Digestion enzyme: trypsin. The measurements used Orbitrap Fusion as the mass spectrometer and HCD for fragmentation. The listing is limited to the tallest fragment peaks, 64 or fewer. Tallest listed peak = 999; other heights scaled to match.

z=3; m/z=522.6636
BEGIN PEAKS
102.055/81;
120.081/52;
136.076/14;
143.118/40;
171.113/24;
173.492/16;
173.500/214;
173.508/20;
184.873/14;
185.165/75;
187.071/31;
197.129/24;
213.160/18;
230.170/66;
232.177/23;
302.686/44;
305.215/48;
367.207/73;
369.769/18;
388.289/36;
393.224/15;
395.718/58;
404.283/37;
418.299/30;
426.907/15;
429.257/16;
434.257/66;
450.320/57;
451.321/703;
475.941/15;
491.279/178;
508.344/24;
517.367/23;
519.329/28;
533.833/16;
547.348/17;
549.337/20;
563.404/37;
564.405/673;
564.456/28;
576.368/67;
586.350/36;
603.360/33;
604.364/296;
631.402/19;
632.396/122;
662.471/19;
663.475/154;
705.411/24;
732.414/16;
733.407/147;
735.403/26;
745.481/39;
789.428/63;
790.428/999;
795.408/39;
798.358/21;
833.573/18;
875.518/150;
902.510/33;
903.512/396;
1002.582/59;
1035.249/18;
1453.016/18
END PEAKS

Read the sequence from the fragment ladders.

The uncharged mass of the precursor at m/z 522.6636 (3+) is 1564.969 Da.

From the C-terminus, the y series, with water plus one proton (19.018) as its origin:
y1 451.321: +432.303 = K(+304.21)
y2 564.405: +113.084 = L/I
y3 663.475: +99.070 = V
y5 833.573: +170.098 = tentatively A + V, or G + L/I, order unknown
Intact peptide (MH+) less the final y ion: 732.40 = a gap (residues unknown)

b series, read from the N-terminus, starting from a proton (1.007):
b1 434.257: +433.250 = E with the terminal +304.21
b2 491.279: +57.022 = G
b3 604.364: +113.085 = L/I
b4 733.407: +129.043 = E
b5 790.428: +57.021 = G
b6 903.512: +113.084 = L/I
b7 1002.582: +99.070 = V
Between the last b ion and the whole peptide (MH+ - H2O): 545.38 = tentatively K(+304.21) + L/I, order unknown

Match: [TMTpro]-EGLEGLVLK[TMTpro], calculated mass 1564.969 Da. The ladders do not distinguish L from I.

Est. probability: 0.99
Fragment annotation: 102.055 (immonium E), 143.118 (internal-GL-28), 171.113 (internal-GL), 185.165 (internal-LV-28), 187.071 (internal-EG), 213.160 (internal-LV), 305.215 (tag ion), 434.257 (b1), 451.321 (y1), 491.279 (b2), 564.405 (y2), 576.368 (a3), 586.350 (b3-18), 604.364 (b3), 663.475 (y3), 705.411 (a4), 733.407 (b4), 790.428 (b5), 833.573 (y5), 875.518 (a6), 903.512 (b6), 1002.582 (b7)